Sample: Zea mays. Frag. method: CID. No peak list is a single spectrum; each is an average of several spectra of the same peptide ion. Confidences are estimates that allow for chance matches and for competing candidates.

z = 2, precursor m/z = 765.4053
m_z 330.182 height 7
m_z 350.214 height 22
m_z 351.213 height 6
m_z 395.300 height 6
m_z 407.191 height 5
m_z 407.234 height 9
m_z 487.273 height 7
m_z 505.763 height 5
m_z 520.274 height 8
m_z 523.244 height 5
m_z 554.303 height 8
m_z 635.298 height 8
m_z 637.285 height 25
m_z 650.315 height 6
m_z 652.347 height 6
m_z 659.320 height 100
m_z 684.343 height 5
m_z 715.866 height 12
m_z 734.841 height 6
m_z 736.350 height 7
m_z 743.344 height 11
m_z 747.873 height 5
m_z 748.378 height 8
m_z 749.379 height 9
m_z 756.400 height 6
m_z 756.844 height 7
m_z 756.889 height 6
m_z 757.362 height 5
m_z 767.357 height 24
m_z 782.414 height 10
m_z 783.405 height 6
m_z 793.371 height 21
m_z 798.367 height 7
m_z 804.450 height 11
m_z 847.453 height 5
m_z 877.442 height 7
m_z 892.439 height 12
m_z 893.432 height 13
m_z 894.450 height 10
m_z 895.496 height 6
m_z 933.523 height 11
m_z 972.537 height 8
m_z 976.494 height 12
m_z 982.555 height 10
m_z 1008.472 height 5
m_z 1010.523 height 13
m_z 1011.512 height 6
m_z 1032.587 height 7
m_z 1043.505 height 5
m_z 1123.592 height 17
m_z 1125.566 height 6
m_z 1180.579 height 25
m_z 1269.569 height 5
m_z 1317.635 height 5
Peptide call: VIHGFEVLDLMEK
Posterior probability: 99%
Modifications: none; Molecular formula: C70H112N16O20S; Calculated monoisotopic mass: 1528.7960 Da; Backbone bonds with an ion: 10 of 12; Residues the ladder does not order: M11-K13
Ion assignments: b3 (350.214), b3 13C (351.213), y3 (407.191), b4 (407.234), b9^2 (505.763), y4 (520.274), b5 (554.303), y5 (635.298), y11-18^2 (650.315), y11^2 (659.320), y12^2 (715.866), y6 (748.378), parent-18^2 (756.400), parent-17^2 (756.889), b7 (782.414), b7 13C (783.405), y7 (847.453), b8 (895.496), y8 (976.494), b9 (1010.523), b9 13C (1011.512), b10 (1123.592), y10 (1180.579), y11 (1317.635)